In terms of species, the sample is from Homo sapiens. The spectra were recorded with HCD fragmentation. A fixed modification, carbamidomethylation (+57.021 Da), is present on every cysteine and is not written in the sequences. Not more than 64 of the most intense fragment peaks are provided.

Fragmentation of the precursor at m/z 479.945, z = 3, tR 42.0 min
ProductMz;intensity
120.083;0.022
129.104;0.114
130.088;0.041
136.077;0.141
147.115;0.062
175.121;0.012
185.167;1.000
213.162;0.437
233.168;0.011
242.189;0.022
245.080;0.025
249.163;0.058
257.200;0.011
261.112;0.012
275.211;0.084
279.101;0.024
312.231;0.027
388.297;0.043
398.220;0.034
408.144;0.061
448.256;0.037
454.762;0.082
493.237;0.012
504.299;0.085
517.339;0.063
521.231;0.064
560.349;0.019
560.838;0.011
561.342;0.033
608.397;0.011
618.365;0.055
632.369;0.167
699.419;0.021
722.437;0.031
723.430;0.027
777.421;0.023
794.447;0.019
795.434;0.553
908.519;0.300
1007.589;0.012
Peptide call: AFVLVLYDEIKK
Assignment confidence: 0.45
Alternatives: AFVLVLYDELKK (confidence 0.45)
The sequence fits with Ile and with Leu.
Fragment matches (top candidate):
- 147.115: y(1)
- 275.211: y(2)
- 388.297: y(3)
- 517.339: y(4)
- 632.369: y(5)
- 795.434: y(6)
- 398.220: y(6)²⁺
- 908.519: y(7)
- 454.762: y(7)²⁺
- 1007.589: y(8)
- 504.299: y(8)²⁺
- 560.838: y(9)²⁺
- 129.104: y(1)-H2O
- 130.088: y(1)-NH3
- 257.200: y(2)-H2O
- 777.421: y(6)-H2O
- 185.167: VL-CO internal
- 213.162: VL internal
- 242.189: IK internal
- 245.080: DE internal
- 279.101: YD internal
- 312.231: VLV internal
- 408.144: YDE internal
- 521.231: LYDE internal
- 120.083: imm. F
- 136.077: imm. Y